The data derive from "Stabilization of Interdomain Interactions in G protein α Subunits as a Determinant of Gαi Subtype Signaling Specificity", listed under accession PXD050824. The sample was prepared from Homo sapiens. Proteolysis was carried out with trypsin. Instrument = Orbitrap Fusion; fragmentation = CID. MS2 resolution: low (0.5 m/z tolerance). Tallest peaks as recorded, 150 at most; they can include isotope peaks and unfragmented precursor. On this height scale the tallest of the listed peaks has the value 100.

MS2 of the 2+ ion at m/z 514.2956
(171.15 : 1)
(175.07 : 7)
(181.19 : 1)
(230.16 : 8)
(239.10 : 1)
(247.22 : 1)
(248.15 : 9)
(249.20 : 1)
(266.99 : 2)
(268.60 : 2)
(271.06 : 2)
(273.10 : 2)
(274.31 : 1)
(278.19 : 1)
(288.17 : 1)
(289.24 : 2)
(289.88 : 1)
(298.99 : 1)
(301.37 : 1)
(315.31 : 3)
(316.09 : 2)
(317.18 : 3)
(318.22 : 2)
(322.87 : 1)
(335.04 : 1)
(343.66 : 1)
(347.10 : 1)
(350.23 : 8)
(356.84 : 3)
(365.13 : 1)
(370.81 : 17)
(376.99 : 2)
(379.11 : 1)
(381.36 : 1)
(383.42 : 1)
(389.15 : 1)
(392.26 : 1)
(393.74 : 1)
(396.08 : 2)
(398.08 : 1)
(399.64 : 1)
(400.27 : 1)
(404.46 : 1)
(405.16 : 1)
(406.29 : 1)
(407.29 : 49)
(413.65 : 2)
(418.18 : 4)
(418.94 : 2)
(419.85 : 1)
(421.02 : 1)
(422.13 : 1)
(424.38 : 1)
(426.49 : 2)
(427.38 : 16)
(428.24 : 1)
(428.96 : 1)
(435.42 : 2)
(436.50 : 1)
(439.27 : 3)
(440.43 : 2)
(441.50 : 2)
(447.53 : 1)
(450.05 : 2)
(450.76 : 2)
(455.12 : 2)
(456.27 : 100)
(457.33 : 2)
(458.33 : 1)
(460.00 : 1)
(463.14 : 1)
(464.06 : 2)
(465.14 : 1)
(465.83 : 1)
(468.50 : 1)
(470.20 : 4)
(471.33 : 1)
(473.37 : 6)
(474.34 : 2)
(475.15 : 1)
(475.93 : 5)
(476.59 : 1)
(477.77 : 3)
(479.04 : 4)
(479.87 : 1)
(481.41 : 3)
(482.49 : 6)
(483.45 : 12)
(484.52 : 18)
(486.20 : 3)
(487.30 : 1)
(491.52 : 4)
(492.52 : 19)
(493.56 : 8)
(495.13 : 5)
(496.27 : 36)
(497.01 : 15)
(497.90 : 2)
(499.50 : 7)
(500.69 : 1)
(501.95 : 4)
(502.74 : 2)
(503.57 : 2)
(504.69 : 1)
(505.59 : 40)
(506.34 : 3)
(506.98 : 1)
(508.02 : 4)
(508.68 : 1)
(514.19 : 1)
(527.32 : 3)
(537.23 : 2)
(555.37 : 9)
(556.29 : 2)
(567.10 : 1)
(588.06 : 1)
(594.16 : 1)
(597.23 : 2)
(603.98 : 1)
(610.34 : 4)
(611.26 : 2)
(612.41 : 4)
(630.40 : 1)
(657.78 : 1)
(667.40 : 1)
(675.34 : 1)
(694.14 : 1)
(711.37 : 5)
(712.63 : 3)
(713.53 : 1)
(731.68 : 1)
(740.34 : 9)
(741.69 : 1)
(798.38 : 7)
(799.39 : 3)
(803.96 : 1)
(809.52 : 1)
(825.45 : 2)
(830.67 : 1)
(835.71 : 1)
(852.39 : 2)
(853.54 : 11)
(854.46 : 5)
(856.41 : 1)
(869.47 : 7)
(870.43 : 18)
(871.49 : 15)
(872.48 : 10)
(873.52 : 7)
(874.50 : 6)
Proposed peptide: [TMT6plex]-STHGQLR
How sure: 90%
PTMs: a TMT 6/10/11-plex tag on the N-terminus; Formula: C40[13C]4H75N14[15N]O13; Calculated mass: 1026.5773 Da; Intensity explained: 36%; Bonds covered: 6 of 6; Source protein: Deubiquitinating protein VCPIP1 (VCPIP1, Q96JH7); Residues: 497-503; Species: Homo sapiens
Interpreted peaks:
- y1, 175.07
- y4, 473.37
- y5, 610.34
- y6, 711.37
- b1, 317.18
- b2, 418.18
- b3, 555.37
- b4, 612.41
- b5, 740.34
- b5(2+), 370.81
- b6, 853.54
- b6(2+), 427.38
- y4-NH3, 456.27
- a3, 527.32
- prec-H2O(2+), 505.59
- y4-NH3 M+1, 457.33
- y4 M+1, 474.34
- b3 M+1, 556.29
- b6 M+1, 854.46